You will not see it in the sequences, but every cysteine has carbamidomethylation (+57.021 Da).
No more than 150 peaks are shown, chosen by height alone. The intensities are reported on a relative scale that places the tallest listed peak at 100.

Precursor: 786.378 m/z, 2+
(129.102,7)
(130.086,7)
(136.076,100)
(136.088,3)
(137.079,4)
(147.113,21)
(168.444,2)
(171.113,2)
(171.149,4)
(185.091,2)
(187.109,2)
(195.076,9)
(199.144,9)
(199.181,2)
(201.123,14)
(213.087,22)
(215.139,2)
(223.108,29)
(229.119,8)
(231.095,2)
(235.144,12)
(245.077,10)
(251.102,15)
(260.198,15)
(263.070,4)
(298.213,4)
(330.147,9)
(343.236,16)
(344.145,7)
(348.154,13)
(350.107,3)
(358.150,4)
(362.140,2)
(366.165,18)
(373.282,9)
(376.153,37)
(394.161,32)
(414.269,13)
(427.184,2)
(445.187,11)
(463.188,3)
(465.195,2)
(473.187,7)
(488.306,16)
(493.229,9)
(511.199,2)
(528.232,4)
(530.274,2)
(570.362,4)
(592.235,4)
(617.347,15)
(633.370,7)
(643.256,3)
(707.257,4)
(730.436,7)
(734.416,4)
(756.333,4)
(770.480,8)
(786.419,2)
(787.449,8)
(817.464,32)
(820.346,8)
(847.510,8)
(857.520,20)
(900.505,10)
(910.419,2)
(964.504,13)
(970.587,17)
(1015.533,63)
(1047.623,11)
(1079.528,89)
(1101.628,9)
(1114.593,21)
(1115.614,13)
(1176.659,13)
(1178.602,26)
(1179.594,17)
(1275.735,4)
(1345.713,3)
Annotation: 129.102 [y1-H2O]; 130.086 [y1-NH3]; 136.076 [imm. Y]; 137.079 [imm. Y isotope]; 147.113 [y1]; 201.123 [int SL]; 213.087 [b2-H2O]; 223.108 [int SY-CO]; 229.119 [int DI]; 231.095 [b2]; 245.077 [int ED]; 251.102 [int SY]; 260.198 [y2]; 263.070 [int DM(ox)]; 362.140 [int VDM(ox)]; 366.165 [a3]; 373.282 [y3]; 376.153 [b3-H2O]; 394.161 [b3]; 463.188 [int DM(ox)SL]; 465.195 [int SYVD]; 488.306 [y4]; 493.229 [b4]; 617.347 [y5]; 730.436 [y6]; 817.464 [y7]; 900.505 [y8-CH4SO]; 964.504 [y8]; 1015.533 [y9-CH4SO]; 1079.528 [y9]; 1114.593 [y10-CH4SO]; 1178.602 [y10]
Likeliest peptide: (ac)-TSYVDM(ox)SLEDIIK
Assignment confidence: 0.99
Not ruled out: n/a
PTMs: acetylation on the N-terminus and oxidation on M6; Formula: C68H110N14O26S; Theoretical neutral mass: 1570.7436 Da; Intensity explained: 68%; Bonds covered: 11 of 12; Protein: Polymerase delta-interacting protein 3-like (LOC113506096, A0A7E5WV90); Residues: 2-14; Species: Trichoplusia ni; Stretches of unproven order: T1-S2

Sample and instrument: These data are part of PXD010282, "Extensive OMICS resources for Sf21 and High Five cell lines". Species listed for the study: Spodoptera frugiperda and Trichoplusia ni. Sample details: strain: High Five; material: cells; extract: tryptic peptides, high pH reversed-phase prefractionated; method: MaxQuant Andromeda peak list, HCD FTMS. Proteins were proteolysed with trypsin. These are deconvoluted peaks, so an ion of higher charge, the precursor included, can appear at its 1+ m/z.